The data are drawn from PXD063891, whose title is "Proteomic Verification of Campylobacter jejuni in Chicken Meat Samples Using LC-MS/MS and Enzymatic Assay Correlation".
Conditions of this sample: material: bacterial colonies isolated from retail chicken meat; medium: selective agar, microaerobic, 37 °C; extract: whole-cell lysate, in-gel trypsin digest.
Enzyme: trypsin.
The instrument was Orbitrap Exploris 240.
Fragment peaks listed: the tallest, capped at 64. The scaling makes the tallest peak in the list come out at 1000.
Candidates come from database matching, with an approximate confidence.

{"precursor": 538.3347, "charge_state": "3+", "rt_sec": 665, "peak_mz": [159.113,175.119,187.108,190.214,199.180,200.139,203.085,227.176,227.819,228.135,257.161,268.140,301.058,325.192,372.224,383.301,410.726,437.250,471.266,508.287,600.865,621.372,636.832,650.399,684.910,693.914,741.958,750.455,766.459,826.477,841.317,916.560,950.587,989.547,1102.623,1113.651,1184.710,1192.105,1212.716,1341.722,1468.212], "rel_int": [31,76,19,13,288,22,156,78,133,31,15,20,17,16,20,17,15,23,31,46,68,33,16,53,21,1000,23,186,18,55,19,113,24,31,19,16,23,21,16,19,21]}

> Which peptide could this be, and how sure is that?
* LLSVQRPVVLAYVR	confident

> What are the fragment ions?
  159.113 int. SV-CO
  175.119 y1
  187.108 int. SV
  199.180 a2
  200.139 int. VQ-CO
  227.176 b2
  228.135 int. VQ
  257.161 y2-NH3
  437.250 y3
  471.266 int. SVQR
  508.287 y4
  600.865 y10^2
  621.372 y5
  650.399 y11^2
  684.910 y12-H2O^2
  693.914 y12^2
  750.455 y13^2
  916.560 y8

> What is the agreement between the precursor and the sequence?
Computed m/z 538.3348, giving -0.1 ppm error.

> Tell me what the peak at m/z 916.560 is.
m/z: 916.560 | Ion: y8 | Description: the last 8 residues (PVVLAYVR), charge 1+

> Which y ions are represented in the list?
y1, y3, y4, y5, y8, y10, y11, y12 and y13.